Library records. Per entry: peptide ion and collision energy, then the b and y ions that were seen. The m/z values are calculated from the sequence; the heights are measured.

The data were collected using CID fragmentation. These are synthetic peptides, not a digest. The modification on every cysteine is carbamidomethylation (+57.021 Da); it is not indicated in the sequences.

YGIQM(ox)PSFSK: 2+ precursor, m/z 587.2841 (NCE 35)
221.092|10 <b2>
234.145|16 <y2>
283.153|1 <y5++>
334.176|10 <b3>
356.670|1 <y6++>
381.213|13 <y3>
420.700|8 <y7++>
462.235|10 <b4>
468.245|4 <y4>
477.242|19 <y8++>
505.752|8 <y9++>
565.298|100 <y5>
609.270|23 <b5>
706.323|1 <b6>
712.333|45 <y6>
793.355|6 <b7>
840.392|45 <y7>
940.423|19 <b8>
953.476|6 <y8>
1010.498|12 <y9>
1027.455|5 <b9>

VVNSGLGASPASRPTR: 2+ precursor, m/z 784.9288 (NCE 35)
276.167|2 <y2>
313.187|12 <b3>
373.219|67 <y3>
400.219|4 <b4>
436.241|8 <y8++>
457.241|10 <b5>
500.270|29 <y10++>
529.320|5 <y4>
556.812|21 <y11++>
570.325|16 <b6>
585.323|36 <y12++>
616.353|7 <y5>
627.346|11 <b7>
628.839|69 <y13++>
647.349|2 <b14++>
685.860|79 <y14++>
687.390|11 <y6>
698.383|10 <b8>
735.395|29 <y15++>
784.442|1 <y7>
871.474|27 <y8>
882.468|12 <b10>
942.512|13 <y9>
953.505|4 <b11>
999.533|38 <y10>
1040.537|2 <b12>
1112.617|11 <y11>
1169.639|15 <y12>
1196.638|100 <b13>
1256.671|8 <y13>
1293.691|1 <b14>
1370.714|7 <y14>
1394.739|45 <b15>

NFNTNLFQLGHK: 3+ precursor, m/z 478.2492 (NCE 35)
147.113|1 <y1>
171.100|1 <y3++>
227.642|1 <y4++>
262.119|9 <b2>
284.172|1 <y2>
291.672|1 <y5++>
341.193|1 <y3>
365.206|2 <y6++>
376.162|1 <b3>
421.748|1 <y7++>
454.277|1 <y4>
478.769|1 <y8++>
529.293|7 <y9++>
582.336|2 <y5>
586.315|100 <y10++>
591.252|1 <b5>
643.817|1 <b11++>
659.849|15 <y11++>
704.336|1 <b6>
729.404|1 <y6>
842.488|1 <y7>
851.405|1 <b7>
956.531|1 <y8>
979.463|1 <b8>

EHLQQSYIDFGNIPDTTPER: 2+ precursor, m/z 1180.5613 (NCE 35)
380.193|1 <b3>
401.214|7 <y3>
502.262|4 <y4>
508.251|1 <b4>
550.273|1 <y10++>
603.310|21 <y5>
631.296|1 <b10++>
636.310|3 <b5>
659.807|1 <b11++>
681.320|1 <y12++>
716.828|1 <b12++>
718.337|2 <y6>
723.342|2 <b6>
773.370|1 <b13++>
815.389|100 <y7>
819.394|1 <y14++>
879.410|1 <b15++>
886.405|4 <b7>
926.939|1 <y16++>
928.473|11 <y8>
929.934|4 <b16++>
980.458|1 <b17++>
990.969|2 <y17++>
999.489|12 <b8>
1042.516|6 <y9>
1047.510|3 <y18++>
1093.505|1 <b19++>
1099.538|24 <y10>
1114.516|17 <b9>
1246.606|35 <y11>
1261.585|10 <b10>
1318.606|2 <b11>
1361.633|30 <y12>
1432.649|6 <b12>
1474.717|14 <y13>
1545.733|37 <b13>
1637.781|8 <y14>
1642.786|1 <b14>
1724.813|12 <y15>
1757.813|5 <b15>
1852.871|4 <y16>
1858.861|1 <b16>
1959.908|3 <b17>
1980.930|3 <y17>

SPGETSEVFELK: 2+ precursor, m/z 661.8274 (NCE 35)
185.092|1 <b2>
242.114|10 <b3>
260.197|21 <y2>
371.156|42 <b4>
389.239|8 <y3>
426.229|2 <y7++>
472.204|11 <b5>
476.753|3 <y8++>
536.308|29 <y4>
541.274|4 <y9++>
559.236|6 <b6>
618.311|76 <y11++>
635.376|36 <y5>
688.278|9 <b7>
764.419|21 <y6>
787.347|15 <b8>
851.451|63 <y7>
934.415|10 <b9>
952.499|100 <y8>
1063.458|37 <b10>
1081.541|18 <y9>
1138.563|53 <y10>
1176.542|9 <b11>
1235.615|1 <y11>

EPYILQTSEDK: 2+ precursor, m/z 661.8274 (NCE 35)
227.103|1 <b2>
262.140|6 <y2>
290.135|1 <y5++>
354.164|1 <y6++>
391.182|7 <y3>
410.706|1 <y7++>
467.248|1 <y8++>
478.214|20 <y4>
503.250|2 <b4>
548.780|33 <y9++>
579.262|53 <y5>
597.306|9 <y10++>
616.334|10 <b5>
707.321|56 <y6>
744.393|2 <b6>
820.405|100 <y7>
845.440|3 <b7>
932.472|2 <b8>
933.489|15 <y8>
1061.515|1 <b9>
1096.552|4 <y9>
1176.542|2 <b10>
1193.605|1 <y10>